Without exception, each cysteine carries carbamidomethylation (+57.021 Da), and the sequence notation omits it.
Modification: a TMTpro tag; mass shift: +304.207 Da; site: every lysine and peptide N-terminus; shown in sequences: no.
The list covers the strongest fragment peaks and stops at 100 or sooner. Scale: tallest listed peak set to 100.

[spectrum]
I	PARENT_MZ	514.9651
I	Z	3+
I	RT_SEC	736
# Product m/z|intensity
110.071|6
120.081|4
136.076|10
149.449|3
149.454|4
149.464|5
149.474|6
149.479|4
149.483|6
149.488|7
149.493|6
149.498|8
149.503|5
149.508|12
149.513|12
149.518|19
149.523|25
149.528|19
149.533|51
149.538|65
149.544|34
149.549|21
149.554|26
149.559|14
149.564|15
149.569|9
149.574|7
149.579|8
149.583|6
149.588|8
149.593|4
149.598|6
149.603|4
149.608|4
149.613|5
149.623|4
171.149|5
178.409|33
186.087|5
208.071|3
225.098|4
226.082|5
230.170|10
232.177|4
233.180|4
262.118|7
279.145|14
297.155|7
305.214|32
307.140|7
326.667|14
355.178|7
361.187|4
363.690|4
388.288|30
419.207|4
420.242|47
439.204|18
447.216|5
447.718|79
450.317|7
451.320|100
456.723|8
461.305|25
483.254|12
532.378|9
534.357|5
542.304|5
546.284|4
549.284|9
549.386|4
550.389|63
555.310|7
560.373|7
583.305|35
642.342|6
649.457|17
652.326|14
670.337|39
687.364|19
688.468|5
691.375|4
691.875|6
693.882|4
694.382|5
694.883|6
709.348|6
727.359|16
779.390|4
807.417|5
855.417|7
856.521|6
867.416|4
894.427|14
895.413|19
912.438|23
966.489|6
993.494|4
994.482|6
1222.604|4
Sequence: no confident match
Observed mass: 1541.873 Da

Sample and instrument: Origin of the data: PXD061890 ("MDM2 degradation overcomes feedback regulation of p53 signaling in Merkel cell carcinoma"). The sample was obtained from Homo sapiens. Digest: trypsin. Fragment spectra were generated by HCD and measured on Orbitrap Fusion Lumos.